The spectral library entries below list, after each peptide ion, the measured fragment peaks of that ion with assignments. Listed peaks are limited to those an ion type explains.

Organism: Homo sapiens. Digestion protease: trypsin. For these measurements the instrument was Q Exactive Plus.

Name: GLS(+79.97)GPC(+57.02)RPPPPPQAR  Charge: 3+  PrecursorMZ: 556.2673
[143.118, 0.32](a2) [171.112, 0.08](b2) [175.119, 0.07](y1) [195.112, 0.02](int PP)
[240.134, 0.08](b3-H3PO4) [284.662, 0.03](y5++) [297.156, 0.08](b4-H3PO4) [333.192, 0.09](y6++)
[338.110, 0.02](b3) [355.674, 0.11](b7-H3PO4++) [381.717, 0.06](y7++) [404.199, 0.27](b8-H3PO4++)
[414.193, 0.06](int PC(+57.02)R) [430.244, 0.09](y8++) [452.726, 0.36](b9-H3PO4++) [471.267, 0.28](y4)
[501.251, 0.10](b10-H3PO4++) [508.288, 0.09](y9++) [551.291, 0.05](y5-NH3) [568.319, 0.46](y5)
[588.308, 0.20](y10++) [636.835, 0.59](y11++) [699.856, 1.00](y13-H3PO4++) [710.343, 0.09](b7-H3PO4)
[762.425, 0.10](y7) [859.479, 0.27](y8)
Est. probability: 0.99

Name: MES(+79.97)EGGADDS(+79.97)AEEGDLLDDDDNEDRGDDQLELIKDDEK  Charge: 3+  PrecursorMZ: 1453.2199
[129.102, 0.33](y1-H2O) [147.112, 0.06](y1) [233.095, 0.10](a2) [258.144, 0.36](y2-H2O)
[261.089, 0.09](b2) [276.155, 0.15](y2) [330.110, 0.28](b3-H3PO4) [391.181, 0.32](y3)
[459.153, 0.14](b4-H3PO4) [488.197, 0.12](y4-H2O) [506.208, 0.62](y4) [573.193, 0.12](b6-H3PO4)
[616.295, 0.18](y5-H2O) [634.300, 0.71](y5) [644.230, 0.14](b7-H3PO4) [747.392, 0.35](y6)
[837.416, 0.27](y14++) [860.467, 0.32](y7) [874.283, 0.23](b9-H3PO4) [989.513, 0.14](y8)
[1016.483, 0.74](y17++) [1073.991, 0.60](y18++) [1213.637, 0.18](y10-NH3) [1238.021, 0.35](y21-NH3++)
[1303.068, 0.58](y22++) [1345.685, 0.26](y11) [1359.630, 1.00](y23++) [1702.205, 0.25](y30-H3PO4++)
Est. probability: 0.99

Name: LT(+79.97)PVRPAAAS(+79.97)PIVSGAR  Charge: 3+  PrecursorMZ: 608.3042
[175.119, 0.06](y1) [185.164, 0.02](int IV-CO) [197.128, 0.19](b2-H3PO4) [213.159, 0.02](int IV)
[267.110, 0.02](a2) [295.105, 0.08](b2) [303.177, 0.03](y3) [350.211, 0.06](y7++)
[353.228, 0.03](int PVR) [390.209, 0.23](y4) [489.277, 0.34](y5) [602.362, 0.11](y6)
[699.415, 0.20](y7) [715.913, 1.00](y15-H3PO4++) [764.904, 0.16](y15++) [1078.597, 0.04](y12-H3PO4)
Est. probability: 0.99